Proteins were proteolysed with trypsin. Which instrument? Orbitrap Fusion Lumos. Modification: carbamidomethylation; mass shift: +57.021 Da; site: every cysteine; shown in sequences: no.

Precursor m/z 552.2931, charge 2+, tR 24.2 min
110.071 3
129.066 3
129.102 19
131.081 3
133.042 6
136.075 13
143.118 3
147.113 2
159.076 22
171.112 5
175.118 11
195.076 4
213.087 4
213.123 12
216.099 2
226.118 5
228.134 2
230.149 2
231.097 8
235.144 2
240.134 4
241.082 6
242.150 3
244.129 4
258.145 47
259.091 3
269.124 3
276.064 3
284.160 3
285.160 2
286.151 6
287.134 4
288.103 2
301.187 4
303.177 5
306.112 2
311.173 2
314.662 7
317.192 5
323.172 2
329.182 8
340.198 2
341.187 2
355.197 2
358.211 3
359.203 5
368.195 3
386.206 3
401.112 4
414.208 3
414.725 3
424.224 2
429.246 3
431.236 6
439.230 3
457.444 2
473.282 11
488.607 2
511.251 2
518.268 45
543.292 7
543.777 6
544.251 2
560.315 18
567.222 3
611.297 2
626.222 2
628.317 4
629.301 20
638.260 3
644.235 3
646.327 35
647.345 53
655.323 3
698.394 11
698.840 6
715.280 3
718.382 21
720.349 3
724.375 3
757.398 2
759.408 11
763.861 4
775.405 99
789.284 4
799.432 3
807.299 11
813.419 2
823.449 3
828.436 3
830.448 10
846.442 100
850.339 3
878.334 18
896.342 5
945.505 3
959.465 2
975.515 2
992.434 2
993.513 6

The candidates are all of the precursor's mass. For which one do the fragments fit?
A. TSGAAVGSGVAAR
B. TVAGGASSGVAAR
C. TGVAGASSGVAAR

Option C. b and y ions matched in the spectrum: 4 for A, 9 for B and 13 for C.

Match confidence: secure
Ion assignments: 846.442: y10 | 775.405: y9 | 647.345: y7 | 258.145: b3 | 159.076: b2 | 718.382: y8 | 560.315: y6 | 175.118: y1 | 473.282: y5 | 329.182: b4 | 543.292: prec-H2O++ | 543.777: prec-NH3++ | 171.112: internal VA | 226.118: internal SGV-H2O | 317.192: y3 | 301.187: a4 | 240.134: b3-H2O | 244.129: internal SGV | 287.134: internal AGAS | 368.195: b5-H2O | 143.118: internal VA-CO | 945.505: y11 | 131.081: a2 | 129.066: internal AG | 386.206: b5 | 242.150: internal VAA | 439.230: b6-H2O | 828.436: y10-H2O | 311.173: b4-H2O | 228.134: internal GVA | 757.398: y9-H2O | 216.099: internal GAS | 230.149: a3